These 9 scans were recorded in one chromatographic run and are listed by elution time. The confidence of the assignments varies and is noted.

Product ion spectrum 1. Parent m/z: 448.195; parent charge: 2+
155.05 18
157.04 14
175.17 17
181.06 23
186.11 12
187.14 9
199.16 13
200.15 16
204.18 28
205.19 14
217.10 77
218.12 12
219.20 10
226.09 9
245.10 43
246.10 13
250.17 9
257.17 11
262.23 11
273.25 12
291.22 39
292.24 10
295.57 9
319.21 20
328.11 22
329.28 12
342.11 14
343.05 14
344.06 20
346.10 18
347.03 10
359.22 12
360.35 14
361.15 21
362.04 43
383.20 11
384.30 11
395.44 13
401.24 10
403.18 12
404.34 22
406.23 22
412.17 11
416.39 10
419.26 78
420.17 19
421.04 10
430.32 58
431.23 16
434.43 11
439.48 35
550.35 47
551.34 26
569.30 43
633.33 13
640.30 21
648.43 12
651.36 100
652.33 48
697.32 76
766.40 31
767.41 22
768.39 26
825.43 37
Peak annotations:
| m/z | ion |
|---|---|
| 204.18 | y2 +GK |
| 291.22 | y3 +S |
| 419.26 | y5 +GA |
| 550.35 | y6 +M |
| 651.36 | y7 +T |
| 245.10 | b2 +DE |
| 346.10 | b3 +T |
| 401.24 | y5-H2O |
| 633.33 | y7-H2O |
| 328.11 | b3-H2O |
| 217.10 | a2 |
| 439.48 | p-H2O++ |
| 420.17 | y5 isotope |
| 652.33 | y7 isotope |
Ranking: {"DETMGASGK": 0.95}
Elemental formula: C34H58N10O16S
Cleavages seen: 5 of 8
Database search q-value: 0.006
Observed mass: 894.375 Da
Order not shown by the fragments: D1-E2, G5-A6, G8-K9

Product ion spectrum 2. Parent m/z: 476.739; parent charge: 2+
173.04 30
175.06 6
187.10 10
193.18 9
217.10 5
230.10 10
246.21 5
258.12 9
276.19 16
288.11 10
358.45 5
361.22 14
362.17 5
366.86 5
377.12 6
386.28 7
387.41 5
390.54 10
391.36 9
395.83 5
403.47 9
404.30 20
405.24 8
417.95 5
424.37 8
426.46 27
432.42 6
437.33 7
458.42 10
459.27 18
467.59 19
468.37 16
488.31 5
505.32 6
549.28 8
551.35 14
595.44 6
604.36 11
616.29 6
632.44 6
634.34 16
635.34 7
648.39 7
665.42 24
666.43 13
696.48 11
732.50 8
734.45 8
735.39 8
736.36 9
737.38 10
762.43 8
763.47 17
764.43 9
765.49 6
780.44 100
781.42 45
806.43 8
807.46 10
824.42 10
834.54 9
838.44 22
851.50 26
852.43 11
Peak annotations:
| m/z | ion |
|---|---|
| 276.19 | y2 +EK |
| 404.30 | y3 +K |
| 551.35 | y4 +F |
| 665.42 | y5 +N |
| 780.44 | y6 +D |
| 851.50 | y7 +A |
| 426.46 | y7++ |
| 173.04 | b2 +TA |
| 288.11 | b3 +D |
| 549.28 | b5 +NF |
| 806.43 | b7 +KE |
| 386.28 | y3-H2O |
| 648.39 | y5-NH3 |
| 762.43 | y6-H2O |
| 666.43 | y5 isotope |
| 781.42 | y6 isotope |
| 852.43 | y7 isotope |
Ranking: {"TADNFKEK": 0.98}
Elemental formula: C41H65N11O15
Cleavages seen: 7 of 7
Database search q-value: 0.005
Observed mass: 951.463 Da
Order not shown by the fragments: none

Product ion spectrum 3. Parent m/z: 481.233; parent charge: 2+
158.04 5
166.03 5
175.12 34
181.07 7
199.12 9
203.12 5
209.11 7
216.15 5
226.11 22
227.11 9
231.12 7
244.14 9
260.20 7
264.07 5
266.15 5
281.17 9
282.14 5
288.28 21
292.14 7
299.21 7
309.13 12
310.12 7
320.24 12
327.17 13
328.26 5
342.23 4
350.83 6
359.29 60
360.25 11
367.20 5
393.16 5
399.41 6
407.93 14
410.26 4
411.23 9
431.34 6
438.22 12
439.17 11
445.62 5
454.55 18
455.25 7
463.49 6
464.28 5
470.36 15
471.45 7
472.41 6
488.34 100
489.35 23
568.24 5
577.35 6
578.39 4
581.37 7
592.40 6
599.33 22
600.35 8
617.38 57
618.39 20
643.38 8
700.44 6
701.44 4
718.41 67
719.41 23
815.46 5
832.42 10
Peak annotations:
| m/z | ion |
|---|---|
| 175.12 | y1 +R |
| 288.28 | y2 +I |
| 359.29 | y3 +A |
| 488.34 | y4 +E |
| 617.38 | y5 +E |
| 309.13 | y5++ |
| 718.41 | y6 +T |
| 832.42 | y7 +N |
| 244.14 | b2 +EN |
| 342.23 | y3-NH3 |
| 470.36 | y4-H2O |
| 599.33 | y5-H2O |
| 700.44 | y6-H2O |
| 815.46 | y7-NH3 |
| 407.93 | y7-H2O++ |
| 226.11 | b2-H2O |
| 327.17 | b3-H2O |
| 216.15 | a2 |
| 360.25 | y3 isotope |
| 489.35 | y4 isotope |
| 618.39 | y5 isotope |
| 719.41 | y6 isotope |
Ranking: {"ENTEEAIR": 0.99}
Elemental formula: C38H64N12O17
Cleavages seen: 7 of 7
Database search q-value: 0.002
Observed mass: 960.451 Da
Order not shown by the fragments: none

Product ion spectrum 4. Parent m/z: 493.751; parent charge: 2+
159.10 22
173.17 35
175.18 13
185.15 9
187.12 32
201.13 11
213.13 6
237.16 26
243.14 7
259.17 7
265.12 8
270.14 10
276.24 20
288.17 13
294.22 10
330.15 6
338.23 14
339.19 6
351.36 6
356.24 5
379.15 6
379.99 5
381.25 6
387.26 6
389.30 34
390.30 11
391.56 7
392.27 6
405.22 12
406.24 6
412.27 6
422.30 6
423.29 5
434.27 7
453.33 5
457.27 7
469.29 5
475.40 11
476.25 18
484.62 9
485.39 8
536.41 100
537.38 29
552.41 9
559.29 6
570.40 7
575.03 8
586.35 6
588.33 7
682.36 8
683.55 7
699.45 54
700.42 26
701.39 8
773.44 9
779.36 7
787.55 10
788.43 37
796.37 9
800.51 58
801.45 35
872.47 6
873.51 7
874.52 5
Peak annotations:
| m/z | ion |
|---|---|
| 175.18 | y1 +R |
| 276.24 | y2 +T |
| 389.30 | y3 +I |
| 536.41 | y4 +F |
| 699.45 | y5 +Y |
| 800.51 | y6 +T |
| 187.12 | b2 +GE |
| 288.17 | b3 +T |
| 259.17 | y2-NH3 |
| 270.14 | b3-H2O |
| 159.10 | a2 |
| 484.62 | p-H2O++ |
| 390.30 | y3 isotope |
| 537.38 | y4 isotope |
| 700.42 | y5 isotope |
| 801.45 | y6 isotope |
Ranking: {"GETYFITR": 0.95}
Elemental formula: C45H67N11O14
Cleavages seen: 6 of 7
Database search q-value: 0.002
Observed mass: 985.487 Da
Order not shown by the fragments: G1-E2

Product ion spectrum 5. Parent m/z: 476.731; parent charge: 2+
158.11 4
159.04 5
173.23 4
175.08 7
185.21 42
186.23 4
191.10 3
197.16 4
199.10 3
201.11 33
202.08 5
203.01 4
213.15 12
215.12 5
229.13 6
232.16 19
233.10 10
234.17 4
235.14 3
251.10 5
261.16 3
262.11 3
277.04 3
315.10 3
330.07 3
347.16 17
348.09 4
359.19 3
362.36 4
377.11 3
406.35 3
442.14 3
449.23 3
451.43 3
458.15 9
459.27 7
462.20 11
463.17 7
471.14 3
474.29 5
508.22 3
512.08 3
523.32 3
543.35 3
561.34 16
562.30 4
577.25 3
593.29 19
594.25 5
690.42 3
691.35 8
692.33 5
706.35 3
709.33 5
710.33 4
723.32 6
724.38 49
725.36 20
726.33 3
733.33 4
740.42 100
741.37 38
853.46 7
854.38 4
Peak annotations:
| m/z | ion |
|---|---|
| 175.08 | y1 +R |
| 232.16 | y2 +G |
| 347.16 | y3 +D |
| 462.20 | y4 +D |
| 593.29 | y5 +M |
| 740.42 | y6 +F |
| 853.46 | y7 +I |
| 213.15 | b2 +VI |
| 158.11 | y1-NH3 |
| 215.12 | y2-NH3 |
| 723.32 | y6-NH3 |
| 185.21 | a2 |
| 594.25 | y5 isotope |
| 741.37 | y6 isotope |
| 854.38 | y7 isotope |
Ranking: {"VIFMDDGR": 0.98}
Elemental formula: C41H65N11O13S
Cleavages seen: 7 of 7
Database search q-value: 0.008
Observed mass: 951.447 Da
Order not shown by the fragments: none

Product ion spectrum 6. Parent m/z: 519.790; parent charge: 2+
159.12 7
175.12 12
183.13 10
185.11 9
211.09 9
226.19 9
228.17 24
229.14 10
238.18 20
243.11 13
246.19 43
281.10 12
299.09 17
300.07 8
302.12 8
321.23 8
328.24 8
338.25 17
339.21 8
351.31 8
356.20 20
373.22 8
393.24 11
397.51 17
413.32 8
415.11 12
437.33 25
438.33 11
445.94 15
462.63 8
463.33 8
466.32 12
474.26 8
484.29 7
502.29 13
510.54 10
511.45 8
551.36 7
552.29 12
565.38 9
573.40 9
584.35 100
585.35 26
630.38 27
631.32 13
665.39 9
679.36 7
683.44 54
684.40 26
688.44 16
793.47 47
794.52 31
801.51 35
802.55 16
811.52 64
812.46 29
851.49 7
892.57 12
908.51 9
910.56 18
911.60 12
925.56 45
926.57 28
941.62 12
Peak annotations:
| m/z | ion |
|---|---|
| 175.12 | y1 +R |
| 437.33 | y3 +VY |
| 584.35 | y4 +F |
| 683.44 | y5 +V |
| 811.52 | y6 +Q |
| 925.56 | y7 +N |
| 463.33 | y7++ |
| 228.17 | b2 +IN |
| 356.20 | b3 +Q |
| 321.23 | y2-NH3 |
| 908.51 | y7-NH3 |
| 211.09 | b2-NH3 |
| 328.24 | a3 |
| 338.25 | y2 or b3-H2O |
| 812.46 | y6 isotope |
| 926.57 | y7 isotope |
Ranking: {"INQVFVYR": 0.98}
Elemental formula: C49H75N13O12
Cleavages seen: 6 of 7
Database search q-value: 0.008
Observed mass: 1037.565 Da
Order not shown by the fragments: V6-Y7

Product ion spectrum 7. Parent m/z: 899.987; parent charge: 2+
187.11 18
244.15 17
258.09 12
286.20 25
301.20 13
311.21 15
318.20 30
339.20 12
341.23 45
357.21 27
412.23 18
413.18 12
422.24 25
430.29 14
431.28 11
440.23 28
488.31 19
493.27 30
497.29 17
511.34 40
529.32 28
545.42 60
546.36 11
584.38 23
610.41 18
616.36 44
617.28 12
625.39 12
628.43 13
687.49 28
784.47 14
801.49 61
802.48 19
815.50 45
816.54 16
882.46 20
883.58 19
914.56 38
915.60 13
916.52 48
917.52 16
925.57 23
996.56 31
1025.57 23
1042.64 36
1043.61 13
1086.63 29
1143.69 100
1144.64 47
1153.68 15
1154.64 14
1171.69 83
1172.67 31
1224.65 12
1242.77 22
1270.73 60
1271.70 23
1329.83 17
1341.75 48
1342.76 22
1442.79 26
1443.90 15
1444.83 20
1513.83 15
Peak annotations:
| m/z | ion |
|---|---|
| 815.50 | y7 |
| 916.52 | y8 +T |
| 1086.63 | y10 +GI |
| 1143.69 | y11 +G |
| 1242.77 | y12 +V |
| 1329.83 | y13 +S |
| 1444.83 | y14 +D |
| 1224.65 | y12-H2O |
| 529.32 | a5 |
| 628.43 | a6 |
| 816.54 | y7 isotope |
| 917.52 | y8 isotope |
| 1144.64 | y11 isotope |
Ranking: {"LLQDSVGGITPNTLNTR": 0.90}
Elemental formula: C76H131N23O27
Cleavages seen: 7 of 16
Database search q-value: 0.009
Observed mass: 1797.959 Da
Order not shown by the fragments: L1-Q3, G8-I9, P11-R17

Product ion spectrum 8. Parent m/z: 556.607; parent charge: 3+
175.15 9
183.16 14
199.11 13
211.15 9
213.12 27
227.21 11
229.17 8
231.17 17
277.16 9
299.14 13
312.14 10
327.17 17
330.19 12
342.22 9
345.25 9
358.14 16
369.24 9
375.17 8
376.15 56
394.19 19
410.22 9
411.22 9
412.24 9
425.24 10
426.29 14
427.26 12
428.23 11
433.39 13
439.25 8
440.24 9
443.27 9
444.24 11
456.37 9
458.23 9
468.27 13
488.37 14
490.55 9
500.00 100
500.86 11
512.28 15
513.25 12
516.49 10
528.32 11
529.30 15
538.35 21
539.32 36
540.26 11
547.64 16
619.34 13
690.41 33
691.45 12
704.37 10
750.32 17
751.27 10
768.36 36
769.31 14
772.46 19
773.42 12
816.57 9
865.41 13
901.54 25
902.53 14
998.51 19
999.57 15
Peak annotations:
| m/z | ion |
|---|---|
| 375.17 | y3 +NNK |
| 488.37 | y4 +L |
| 619.34 | y5 +M |
| 690.41 | y6 +A |
| 768.36 | b7 |
| 865.41 | b8 +P |
| 433.39 | b8++ |
| 704.37 | b13++ |
| 227.21 | b4++ or b2-H2O |
| 376.15 | b7-H2O++ or b7-NH3++ |
| 691.45 | y6 isotope |
| 769.31 | b7 isotope |
Ranking: {"EDHATVDPLAMLNNK": 0.98}
Elemental formula: C70H114N20O25S
Cleavages seen: 7 of 14
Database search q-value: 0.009
Observed mass: 1666.799 Da
Order not shown by the fragments: E1-D7, N14-K15

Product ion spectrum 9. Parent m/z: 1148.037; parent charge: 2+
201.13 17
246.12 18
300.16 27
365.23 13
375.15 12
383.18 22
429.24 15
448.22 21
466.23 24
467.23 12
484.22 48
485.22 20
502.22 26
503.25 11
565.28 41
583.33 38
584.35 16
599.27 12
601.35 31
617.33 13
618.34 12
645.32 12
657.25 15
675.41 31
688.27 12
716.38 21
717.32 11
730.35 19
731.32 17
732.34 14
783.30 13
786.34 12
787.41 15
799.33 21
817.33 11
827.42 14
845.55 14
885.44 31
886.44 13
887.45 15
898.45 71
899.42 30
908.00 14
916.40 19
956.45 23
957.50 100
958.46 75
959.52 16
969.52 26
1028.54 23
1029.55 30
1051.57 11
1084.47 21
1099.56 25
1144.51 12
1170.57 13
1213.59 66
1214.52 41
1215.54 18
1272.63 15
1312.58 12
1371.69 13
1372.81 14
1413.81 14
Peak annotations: -
Ranking: unassigned
Observed mass: 2294.059 Da

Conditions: Sample conditions: organism: enrichment culture (Acetobacterium wieringae and Comamonas sp.); material: cells; medium: H2/bicarbonate minimal medium; treatment: no isoprene; time: 10 days. The sample was digested using trypsin. The instrument in this experiment was Orbitrap Fusion Lumos; ions were fragmented by HCD. Fragment masses are of low resolution, good to about 0.5 m/z.